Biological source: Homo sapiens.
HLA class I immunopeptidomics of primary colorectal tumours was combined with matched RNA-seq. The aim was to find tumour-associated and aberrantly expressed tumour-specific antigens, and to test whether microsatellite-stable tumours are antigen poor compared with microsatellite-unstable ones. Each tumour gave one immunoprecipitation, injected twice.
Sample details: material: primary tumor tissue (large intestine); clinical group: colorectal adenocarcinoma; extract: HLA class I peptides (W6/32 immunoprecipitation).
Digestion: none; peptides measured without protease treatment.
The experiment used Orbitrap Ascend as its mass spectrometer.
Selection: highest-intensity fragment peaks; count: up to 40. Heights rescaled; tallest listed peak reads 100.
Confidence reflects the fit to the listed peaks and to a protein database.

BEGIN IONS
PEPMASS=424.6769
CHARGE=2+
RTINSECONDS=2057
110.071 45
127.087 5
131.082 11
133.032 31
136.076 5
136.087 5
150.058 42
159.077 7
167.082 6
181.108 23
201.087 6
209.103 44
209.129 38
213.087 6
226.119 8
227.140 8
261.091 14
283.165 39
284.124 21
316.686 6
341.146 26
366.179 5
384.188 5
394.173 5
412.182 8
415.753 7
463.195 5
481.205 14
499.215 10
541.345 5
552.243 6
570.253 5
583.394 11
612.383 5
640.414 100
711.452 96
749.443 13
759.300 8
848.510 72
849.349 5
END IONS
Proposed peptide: SAGPADAEM (0.99)
Chemical formula: C33H53N9O15S
Precursor mass error: +1.3 ppm
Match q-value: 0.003
Protein's organism: Homo sapiens
Neutral mass: 847.339 Da
Stretches of unproven order: S1-A2, G3-A5
Peak labels: [(150.06, "y1"), (481.21, "b6-H2O"), (261.09, "y2-H2O"), (131.08, "a2"), (499.22, "b6"), (159.08, "b2"), (552.24, "b7-H2O"), (366.18, "b5-H2O"), (384.19, "b5"), (570.25, "b7")]